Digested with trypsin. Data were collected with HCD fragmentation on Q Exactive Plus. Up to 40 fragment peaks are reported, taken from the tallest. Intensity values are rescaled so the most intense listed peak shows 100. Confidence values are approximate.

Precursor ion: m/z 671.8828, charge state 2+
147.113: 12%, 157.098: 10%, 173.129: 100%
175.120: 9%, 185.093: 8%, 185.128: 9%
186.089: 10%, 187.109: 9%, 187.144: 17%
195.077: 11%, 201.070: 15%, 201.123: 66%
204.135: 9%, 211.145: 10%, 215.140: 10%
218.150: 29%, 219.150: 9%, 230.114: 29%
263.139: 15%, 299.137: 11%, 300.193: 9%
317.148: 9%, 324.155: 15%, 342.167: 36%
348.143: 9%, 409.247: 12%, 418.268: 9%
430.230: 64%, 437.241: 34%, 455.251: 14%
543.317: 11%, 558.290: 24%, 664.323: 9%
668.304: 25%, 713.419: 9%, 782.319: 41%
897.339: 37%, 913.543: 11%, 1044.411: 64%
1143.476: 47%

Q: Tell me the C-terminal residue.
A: Lysine (K)

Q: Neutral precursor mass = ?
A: The neutral mass is 1341.751 Da, from (m/z − 1.00728) × 2.

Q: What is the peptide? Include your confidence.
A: {"TQSLSLAVIPEGK": "99%"}

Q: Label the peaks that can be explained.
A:
- 147.113: y1
- 187.109: y2-17
- 204.135: y2
- 230.114: b2
- 299.137: b3-18
- 317.148: b3
- 430.230: b4
- 543.317: y5
- 713.419: y7
- 913.543: b9

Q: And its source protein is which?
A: Zinc finger FYVE domain-containing protein 26 (ZFYVE26, Q68DK2), residues 2141 to 2153.

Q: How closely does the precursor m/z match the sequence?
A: That is an error of +0.5 ppm, since the calculated m/z is 671.8825.